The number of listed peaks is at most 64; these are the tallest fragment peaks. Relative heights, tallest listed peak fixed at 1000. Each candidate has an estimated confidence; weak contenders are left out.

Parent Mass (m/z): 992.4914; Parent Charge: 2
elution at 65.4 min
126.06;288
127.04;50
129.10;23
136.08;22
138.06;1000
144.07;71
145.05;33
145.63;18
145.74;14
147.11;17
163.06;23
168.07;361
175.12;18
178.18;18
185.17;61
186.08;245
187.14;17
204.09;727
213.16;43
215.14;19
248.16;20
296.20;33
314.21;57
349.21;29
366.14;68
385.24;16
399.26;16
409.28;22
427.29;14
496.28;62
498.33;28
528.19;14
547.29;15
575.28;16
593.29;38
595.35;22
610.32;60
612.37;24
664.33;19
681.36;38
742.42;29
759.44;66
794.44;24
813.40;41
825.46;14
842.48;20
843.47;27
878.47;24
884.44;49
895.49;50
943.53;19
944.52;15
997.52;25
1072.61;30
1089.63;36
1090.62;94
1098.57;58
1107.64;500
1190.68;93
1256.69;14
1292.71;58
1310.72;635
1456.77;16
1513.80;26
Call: VLTLAN[Glycan:HexNAc2Hex2Fuc1]FTTK [very likely]
Precursor error: +6.2 ppm | Matched intensity: 81% | Bonds covered: 8 of 9 | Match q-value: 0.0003 | From protein: Thy-1 membrane glycoprotein (Thy1, P01831) | Position in protein: 89-98 | Organism: Mus musculus | Neutral mass: 1982.968 Da | Residues the ladder does not order: V1-L2
Fragment annotation: 129.10 = y1-H2O, 138.06 = HexNAc fragment oxonium, 144.07 = HexNAc fragment oxonium, 147.11 = y1, 168.07 = HexNAc-2H2O oxonium, 185.17 = a2, 186.08 = HexNAc-H2O oxonium, 187.14 = internal-LT-CO, 204.09 = HexNAc oxonium, 213.16 = b2, 215.14 = internal-LT, 248.16 = y2, 296.20 = b3-H2O, 314.21 = b3, 349.21 = y3, 366.14 = HexHexNAc oxonium, 399.26 = internal-LTLA, 409.28 = b4-H2O, 427.29 = b4, 496.28 = y4, 498.33 = b5, 528.19 = Hex2HexNAc oxonium, 593.29 = y5-NH3, 595.35 = b6-NH3, 610.32 = y5, 612.37 = b6, 664.33 = y6-NH3, 681.36 = y6, 742.42 = b7-NH3, 759.44 = b7, 794.44 = y7, 842.48 = b8-H2O, 843.47 = b8-NH3, 878.47 = y8-NH3, 895.49 = y8, 943.53 = b9-H2O, 1107.64 = Y0, 1310.72 = Y1, 1456.77 = Y1+Fuc, 1513.80 = Y2

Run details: Conditions of this sample: organism: Mus musculus; material: brain; treatment: hexosaminidase. Digestion: trypsin. Instrument and fragmentation method: Orbitrap Fusion Lumos, HCD.